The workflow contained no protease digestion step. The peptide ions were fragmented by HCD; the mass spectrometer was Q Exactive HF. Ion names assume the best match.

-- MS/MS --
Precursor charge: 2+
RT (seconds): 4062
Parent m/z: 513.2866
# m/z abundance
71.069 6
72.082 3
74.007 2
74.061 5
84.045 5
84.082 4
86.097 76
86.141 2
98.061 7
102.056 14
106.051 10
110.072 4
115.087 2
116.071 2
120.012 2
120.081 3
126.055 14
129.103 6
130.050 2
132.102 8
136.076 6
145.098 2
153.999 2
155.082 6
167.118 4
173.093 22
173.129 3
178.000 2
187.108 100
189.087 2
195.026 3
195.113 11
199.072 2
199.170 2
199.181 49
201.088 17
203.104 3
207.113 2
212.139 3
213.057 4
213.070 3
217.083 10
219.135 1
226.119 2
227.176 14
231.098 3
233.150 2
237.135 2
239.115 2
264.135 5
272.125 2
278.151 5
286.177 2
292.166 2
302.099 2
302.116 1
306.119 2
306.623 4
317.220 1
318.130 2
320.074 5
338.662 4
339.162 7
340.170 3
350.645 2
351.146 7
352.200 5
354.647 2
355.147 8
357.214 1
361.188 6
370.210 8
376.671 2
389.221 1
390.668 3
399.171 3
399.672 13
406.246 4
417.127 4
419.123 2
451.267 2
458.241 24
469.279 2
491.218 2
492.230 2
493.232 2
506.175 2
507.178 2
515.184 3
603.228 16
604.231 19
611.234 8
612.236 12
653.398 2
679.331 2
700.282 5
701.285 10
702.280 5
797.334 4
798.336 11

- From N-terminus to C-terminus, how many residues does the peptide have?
  A total of 10 residues.

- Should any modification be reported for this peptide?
  No, nothing to report.

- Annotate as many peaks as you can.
  132.102 y1, 233.150 y2, 370.210 y3, 469.279 y4, 653.398 y6, 201.088 b2, 272.125 b3, 352.200 y3-H2O, 451.267 y4-H2O, 173.093 a2, 286.177 int. TAL, 357.214 int. ATAL, 72.082 imm V, 74.061 imm T, 84.045 imm E-H2O, 86.097 imm L/I, 102.056 imm E, 110.072 imm H

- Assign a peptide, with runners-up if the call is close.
  AEATALVHTL
How sure: high, 99%

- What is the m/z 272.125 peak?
  The peak at m/z 272.125 belongs to b3, i.e. the first 3 residues (AEA), charge 1+.